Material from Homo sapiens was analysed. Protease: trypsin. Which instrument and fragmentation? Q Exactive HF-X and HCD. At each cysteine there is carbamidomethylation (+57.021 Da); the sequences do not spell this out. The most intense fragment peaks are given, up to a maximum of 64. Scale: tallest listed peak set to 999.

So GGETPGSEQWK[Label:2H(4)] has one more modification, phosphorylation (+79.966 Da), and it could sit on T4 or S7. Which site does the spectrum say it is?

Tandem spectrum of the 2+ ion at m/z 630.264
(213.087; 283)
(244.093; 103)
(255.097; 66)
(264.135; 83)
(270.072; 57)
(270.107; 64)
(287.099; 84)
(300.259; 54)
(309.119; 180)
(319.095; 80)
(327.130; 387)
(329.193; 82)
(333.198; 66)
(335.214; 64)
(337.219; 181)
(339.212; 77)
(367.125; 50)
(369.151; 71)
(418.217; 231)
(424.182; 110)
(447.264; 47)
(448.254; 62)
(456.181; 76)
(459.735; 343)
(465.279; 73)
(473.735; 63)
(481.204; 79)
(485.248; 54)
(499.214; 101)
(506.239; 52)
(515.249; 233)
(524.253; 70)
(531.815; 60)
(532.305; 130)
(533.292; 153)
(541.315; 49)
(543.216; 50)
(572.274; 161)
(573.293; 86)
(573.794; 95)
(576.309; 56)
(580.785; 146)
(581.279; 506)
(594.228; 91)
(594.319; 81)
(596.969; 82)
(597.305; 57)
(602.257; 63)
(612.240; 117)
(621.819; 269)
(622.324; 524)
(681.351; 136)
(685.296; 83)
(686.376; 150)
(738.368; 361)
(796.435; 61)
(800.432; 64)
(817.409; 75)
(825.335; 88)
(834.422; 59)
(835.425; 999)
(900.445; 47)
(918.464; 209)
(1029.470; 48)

It is T4, and not S7, that fits y(7)^2+ at 418.217, y(6) at 738.368 and y(7) at 835.425. The site of modification is T4; the peptide is GGET[Phospho]PGSEQWK[Label:2H(4)].

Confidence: high, 99%
Assignments:
  244.09 b(3)
  327.13 b(4)-H3PO4
  337.22 y(2)
  418.22 y(7)^2+
  424.18 b(5)-H3PO4
  447.26 y(3)-H2O
  448.25 y(3)-NH3
  459.74 y(8)-H3PO4^2+
  465.28 y(3)
  481.20 b(6)-H3PO4
  499.21 int. PGSEQ
  524.25 y(9)-H3PO4^2+
  576.31 y(4)-H2O
  581.28 precursor-H3PO4^2+
  594.32 y(4)
  681.35 y(5)
  685.30 int. PGSEQW
  738.37 y(6)
  817.41 y(7)-H2O
  825.34 b(9)-H3PO4
  835.43 y(7)
  918.46 y(8)-H3PO4